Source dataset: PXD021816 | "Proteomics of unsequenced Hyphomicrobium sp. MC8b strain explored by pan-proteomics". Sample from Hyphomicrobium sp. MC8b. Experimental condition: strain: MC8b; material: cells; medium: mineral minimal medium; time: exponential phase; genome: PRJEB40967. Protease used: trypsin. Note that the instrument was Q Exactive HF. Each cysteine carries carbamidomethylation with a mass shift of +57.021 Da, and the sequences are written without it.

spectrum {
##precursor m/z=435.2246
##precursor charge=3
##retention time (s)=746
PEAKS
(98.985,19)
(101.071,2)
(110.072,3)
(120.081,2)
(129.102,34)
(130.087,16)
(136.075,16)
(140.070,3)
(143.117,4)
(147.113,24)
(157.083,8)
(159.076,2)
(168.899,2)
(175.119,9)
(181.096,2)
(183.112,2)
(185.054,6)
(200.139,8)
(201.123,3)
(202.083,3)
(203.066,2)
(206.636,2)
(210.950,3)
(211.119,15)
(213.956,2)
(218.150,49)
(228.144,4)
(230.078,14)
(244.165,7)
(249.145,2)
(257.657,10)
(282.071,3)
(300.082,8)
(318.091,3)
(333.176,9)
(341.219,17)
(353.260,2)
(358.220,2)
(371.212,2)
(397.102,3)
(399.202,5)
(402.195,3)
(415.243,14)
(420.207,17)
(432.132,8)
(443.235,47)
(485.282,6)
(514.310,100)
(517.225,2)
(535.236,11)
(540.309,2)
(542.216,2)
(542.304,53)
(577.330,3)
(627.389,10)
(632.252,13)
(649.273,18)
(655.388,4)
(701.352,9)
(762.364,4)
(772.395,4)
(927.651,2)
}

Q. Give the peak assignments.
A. 129.102 y1-18; 130.087 y1-17; 147.113 y1; 159.076 internal GT; 185.054 internal DS-18; 200.139 y2-18; 201.123 y2-17; 202.083 internal ND-28; 203.066 internal DS; 211.119 b2-17; 218.150 y2; 228.144 b2; 230.078 internal ND; 300.082 internal DSD-18; 318.091 internal DSD; 333.176 y3; 402.195 y4-18; 415.243 a5; 420.207 y4; 432.132 internal NDSD; 443.235 b5; 514.310 a6; 517.225 y5-18; 535.236 y5; 542.304 b6; 627.389 a7; 632.252 y6-17; 649.273 y6; 655.388 b7; 762.364 y7

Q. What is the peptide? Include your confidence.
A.
1. ARGTGVLNDSDAK (0.99)

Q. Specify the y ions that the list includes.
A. y1, y2, y3, y4, y5, y6 and y7.

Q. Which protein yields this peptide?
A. Large ribosomal subunit protein bL35 (rpmI, A0A1I7MU68, Hyphomicrobium facile), residues 44 to 56.